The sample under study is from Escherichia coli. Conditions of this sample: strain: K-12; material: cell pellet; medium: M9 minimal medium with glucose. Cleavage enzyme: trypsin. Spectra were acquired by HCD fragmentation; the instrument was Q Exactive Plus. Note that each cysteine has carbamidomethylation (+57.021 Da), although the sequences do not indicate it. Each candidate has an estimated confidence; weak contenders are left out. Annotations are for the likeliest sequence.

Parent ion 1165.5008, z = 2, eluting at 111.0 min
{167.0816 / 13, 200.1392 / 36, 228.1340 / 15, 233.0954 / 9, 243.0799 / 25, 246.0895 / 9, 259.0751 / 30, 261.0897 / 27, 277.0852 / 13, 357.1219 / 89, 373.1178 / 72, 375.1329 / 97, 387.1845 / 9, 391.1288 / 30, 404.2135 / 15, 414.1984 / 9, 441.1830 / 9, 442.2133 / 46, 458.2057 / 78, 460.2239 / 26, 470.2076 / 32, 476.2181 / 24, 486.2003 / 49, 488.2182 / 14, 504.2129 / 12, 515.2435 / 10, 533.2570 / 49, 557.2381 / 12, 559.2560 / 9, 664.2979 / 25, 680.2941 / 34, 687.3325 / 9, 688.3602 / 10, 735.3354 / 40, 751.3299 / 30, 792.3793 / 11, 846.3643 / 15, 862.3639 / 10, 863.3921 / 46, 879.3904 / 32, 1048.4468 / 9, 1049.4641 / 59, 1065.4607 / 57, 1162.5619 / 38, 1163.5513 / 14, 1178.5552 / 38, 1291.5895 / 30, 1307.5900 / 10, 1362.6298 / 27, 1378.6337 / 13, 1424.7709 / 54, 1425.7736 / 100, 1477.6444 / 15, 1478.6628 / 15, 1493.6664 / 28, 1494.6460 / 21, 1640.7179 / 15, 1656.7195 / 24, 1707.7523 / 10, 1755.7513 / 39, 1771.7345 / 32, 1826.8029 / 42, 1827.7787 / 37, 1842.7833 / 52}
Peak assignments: b2-H2O (259.08), b2 (277.09), b3-H2O (373.12), y3-NH3 (387.18), b3 (391.13), y3 (404.21), internal NIAD (414.20), a4 (476.22), b4-H2O (486.20), b4 (504.21), y4-H2O (515.24), y4 (533.26), b5-H2O (557.24), y5 (664.30), y6 (735.34), y7-NH3 (846.36), y7 (863.39), y8 (1049.46), y9 (1162.56), y10 (1291.59), y11 (1362.63), y12 (1477.64), y13 (1640.72), y14 (1755.75), y15 (1826.80)
Top candidate: EM(ox)NIADYDAELWQAMEQEK - 45%; or EMNIADYDAELWQAM(ox)EQEK - 40%; or EMNIADYDAELW(ox)QAMEQEK - 10%
The site of the modification is ambiguous.
From protein: Serine hydroxymethyltransferase (glyA, Q8XA55); Residues: 5-23; Protein's organism: Escherichia coli; Observed mass: 2328.987 Da